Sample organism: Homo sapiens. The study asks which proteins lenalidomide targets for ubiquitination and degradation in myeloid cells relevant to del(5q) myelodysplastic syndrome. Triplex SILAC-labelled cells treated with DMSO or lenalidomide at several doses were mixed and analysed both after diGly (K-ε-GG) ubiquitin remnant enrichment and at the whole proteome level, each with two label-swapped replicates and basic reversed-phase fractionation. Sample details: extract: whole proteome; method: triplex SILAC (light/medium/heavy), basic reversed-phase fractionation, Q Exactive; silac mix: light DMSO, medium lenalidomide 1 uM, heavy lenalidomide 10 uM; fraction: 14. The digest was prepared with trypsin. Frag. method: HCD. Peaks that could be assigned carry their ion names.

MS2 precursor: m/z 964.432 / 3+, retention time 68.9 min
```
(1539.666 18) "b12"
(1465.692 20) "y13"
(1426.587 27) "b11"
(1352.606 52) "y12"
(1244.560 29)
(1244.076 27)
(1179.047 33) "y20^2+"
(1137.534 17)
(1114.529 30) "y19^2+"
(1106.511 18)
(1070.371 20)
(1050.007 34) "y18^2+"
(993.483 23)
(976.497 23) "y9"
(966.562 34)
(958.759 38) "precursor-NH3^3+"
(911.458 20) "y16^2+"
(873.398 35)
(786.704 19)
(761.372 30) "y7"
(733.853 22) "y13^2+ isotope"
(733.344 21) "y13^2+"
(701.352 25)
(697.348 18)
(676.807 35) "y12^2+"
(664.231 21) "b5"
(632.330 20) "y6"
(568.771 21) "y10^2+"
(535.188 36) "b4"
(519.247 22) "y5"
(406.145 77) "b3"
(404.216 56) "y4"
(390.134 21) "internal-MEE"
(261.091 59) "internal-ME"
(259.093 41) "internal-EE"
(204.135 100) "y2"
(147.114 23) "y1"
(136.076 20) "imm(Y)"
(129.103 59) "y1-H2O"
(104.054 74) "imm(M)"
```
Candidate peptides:
  [Gln->pyro-Glu]-QYMEEENYDKIISEC[Carbamidomethyl]SKEIDAEGK [0.99]
Modified residues: cyclisation to pyroglutamate on the N-terminus and carbamidomethylation on C15 | Molecular formula: C122H187N29O48S2 | Backbone bonds with an ion: 15 of 23 | Species: Homo sapiens | Order not shown by the fragments: Q1-M3, N7-Y8, D9-I11, S13-E14, S16-K17, A21-E22